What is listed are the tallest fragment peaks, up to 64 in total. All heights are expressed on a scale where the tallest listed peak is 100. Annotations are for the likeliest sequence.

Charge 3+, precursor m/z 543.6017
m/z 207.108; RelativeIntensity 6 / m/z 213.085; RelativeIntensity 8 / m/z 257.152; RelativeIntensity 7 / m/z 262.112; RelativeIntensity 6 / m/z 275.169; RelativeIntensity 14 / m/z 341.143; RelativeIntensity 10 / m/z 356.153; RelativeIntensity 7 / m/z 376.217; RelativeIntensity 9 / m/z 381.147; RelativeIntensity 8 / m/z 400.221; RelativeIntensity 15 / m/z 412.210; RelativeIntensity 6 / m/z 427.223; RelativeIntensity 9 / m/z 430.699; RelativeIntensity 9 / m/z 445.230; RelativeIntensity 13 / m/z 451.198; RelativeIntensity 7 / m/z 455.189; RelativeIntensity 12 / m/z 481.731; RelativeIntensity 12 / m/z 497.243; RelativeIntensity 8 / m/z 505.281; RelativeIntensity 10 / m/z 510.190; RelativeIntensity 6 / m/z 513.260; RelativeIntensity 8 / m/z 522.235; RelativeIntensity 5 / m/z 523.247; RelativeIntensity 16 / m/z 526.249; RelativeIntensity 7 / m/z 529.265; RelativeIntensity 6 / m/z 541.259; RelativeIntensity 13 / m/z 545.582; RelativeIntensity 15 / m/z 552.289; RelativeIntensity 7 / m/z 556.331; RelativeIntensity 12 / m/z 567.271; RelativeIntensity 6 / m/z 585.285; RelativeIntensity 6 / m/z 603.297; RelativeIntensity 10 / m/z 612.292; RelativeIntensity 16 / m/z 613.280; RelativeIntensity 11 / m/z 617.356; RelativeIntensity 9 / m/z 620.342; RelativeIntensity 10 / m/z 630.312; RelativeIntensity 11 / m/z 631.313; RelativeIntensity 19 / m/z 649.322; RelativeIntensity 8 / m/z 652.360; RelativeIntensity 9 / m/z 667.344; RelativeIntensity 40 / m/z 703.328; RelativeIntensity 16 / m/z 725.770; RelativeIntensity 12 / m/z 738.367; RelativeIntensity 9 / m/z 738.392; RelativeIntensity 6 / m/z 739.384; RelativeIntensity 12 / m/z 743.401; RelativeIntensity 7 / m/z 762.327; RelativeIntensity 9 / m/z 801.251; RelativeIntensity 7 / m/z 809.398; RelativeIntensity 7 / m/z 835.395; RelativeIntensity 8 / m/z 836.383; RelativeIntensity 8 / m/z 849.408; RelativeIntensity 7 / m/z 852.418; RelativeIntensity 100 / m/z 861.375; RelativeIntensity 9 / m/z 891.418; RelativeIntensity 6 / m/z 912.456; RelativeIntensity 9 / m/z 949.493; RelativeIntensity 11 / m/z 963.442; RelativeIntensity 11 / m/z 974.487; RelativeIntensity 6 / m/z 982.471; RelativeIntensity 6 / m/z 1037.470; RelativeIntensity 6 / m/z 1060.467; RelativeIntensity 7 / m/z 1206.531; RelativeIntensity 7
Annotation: y2 (275.169); y3 (376.217); y5 (667.344); y6 (738.367); y7 (852.418); b4 (445.230); b6 (630.312); b8 (891.418); y5-H2O (649.322); y7-NH3 (835.395); y8-NH3 (982.471); b2-H2O (213.085); b4-H2O (427.223); b5-H2O (541.259); b6-H2O (612.292); b6-NH3 (613.280)
Assignment: TEITNAFNAYQTQK [99%]
Calculated monoisotopic mass: 1627.7842 Da; Error: -0.6 ppm; Explained intensity: 39%; Bonds covered: 7 of 13; Protein: Outer membrane protein, cobalt-zinc-cadmium efflux system (SAMN05444388_11472, A0A1M5UNJ6); Neutral mass: 1627.783 Da; Order not fixed by the main ion series: T1-T4, N5-A6, Y10-Q11, Q13-K14

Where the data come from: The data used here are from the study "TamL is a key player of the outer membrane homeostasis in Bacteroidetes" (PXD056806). The sample is from Flavobacterium johnsoniae. Sample conditions: medium: CYE medium. Protease for the digest: trypsin. Data were collected on timsTOF Pro.